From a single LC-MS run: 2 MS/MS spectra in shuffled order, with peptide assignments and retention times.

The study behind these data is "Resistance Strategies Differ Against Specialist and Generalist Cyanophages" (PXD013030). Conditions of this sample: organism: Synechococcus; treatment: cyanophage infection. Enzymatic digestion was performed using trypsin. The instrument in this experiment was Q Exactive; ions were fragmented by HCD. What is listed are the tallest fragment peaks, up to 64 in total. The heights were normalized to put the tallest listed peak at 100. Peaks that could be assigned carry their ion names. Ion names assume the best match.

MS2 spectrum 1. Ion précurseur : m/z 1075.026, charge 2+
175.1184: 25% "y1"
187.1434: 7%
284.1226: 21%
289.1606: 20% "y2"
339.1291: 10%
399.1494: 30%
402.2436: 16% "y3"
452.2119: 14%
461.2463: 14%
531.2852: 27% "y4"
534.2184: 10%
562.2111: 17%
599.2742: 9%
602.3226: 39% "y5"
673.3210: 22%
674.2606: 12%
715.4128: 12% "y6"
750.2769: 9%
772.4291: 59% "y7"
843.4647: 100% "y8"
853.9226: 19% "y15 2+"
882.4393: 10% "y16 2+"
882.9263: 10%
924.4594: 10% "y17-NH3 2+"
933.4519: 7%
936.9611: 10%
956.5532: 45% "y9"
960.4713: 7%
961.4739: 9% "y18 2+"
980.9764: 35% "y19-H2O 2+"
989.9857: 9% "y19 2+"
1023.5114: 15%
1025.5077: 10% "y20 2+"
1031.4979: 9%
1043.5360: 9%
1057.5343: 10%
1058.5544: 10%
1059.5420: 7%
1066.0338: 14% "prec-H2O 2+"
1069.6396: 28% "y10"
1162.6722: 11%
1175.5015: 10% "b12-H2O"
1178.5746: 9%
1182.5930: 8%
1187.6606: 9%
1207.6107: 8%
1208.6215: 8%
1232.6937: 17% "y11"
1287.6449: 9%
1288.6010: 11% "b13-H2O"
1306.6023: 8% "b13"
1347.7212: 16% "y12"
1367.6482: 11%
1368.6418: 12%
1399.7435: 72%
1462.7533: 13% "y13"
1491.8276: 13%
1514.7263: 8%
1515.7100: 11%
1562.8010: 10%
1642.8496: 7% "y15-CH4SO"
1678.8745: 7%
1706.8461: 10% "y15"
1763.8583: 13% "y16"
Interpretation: VAGGTGPM[Oxidation]DDYLIAGLAEINR (prob. 95%)
Recorded at 211.0 min

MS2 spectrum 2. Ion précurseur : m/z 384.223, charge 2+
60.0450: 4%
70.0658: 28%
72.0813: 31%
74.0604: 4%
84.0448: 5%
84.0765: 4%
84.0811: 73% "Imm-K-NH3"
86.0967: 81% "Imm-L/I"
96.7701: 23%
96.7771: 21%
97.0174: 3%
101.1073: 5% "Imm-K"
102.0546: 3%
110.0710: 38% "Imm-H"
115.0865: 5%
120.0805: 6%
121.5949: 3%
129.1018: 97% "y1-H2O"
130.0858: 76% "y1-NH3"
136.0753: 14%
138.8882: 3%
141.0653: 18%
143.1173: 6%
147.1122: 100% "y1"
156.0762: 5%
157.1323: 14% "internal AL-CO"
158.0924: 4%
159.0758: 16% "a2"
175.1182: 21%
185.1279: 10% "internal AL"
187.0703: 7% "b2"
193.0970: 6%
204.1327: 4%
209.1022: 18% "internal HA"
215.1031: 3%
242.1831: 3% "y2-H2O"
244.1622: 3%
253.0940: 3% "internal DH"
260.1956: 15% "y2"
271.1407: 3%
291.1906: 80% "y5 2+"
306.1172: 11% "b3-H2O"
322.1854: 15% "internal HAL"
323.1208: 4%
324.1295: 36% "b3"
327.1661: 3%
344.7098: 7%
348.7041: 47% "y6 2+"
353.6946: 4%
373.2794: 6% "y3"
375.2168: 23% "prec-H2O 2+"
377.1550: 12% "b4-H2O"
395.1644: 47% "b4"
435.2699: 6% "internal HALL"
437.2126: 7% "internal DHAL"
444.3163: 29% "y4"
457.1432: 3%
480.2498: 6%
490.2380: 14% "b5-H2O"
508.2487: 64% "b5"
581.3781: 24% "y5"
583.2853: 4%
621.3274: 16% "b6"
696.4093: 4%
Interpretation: ADHALLK (prob. 99%)
Recorded at 58.5 min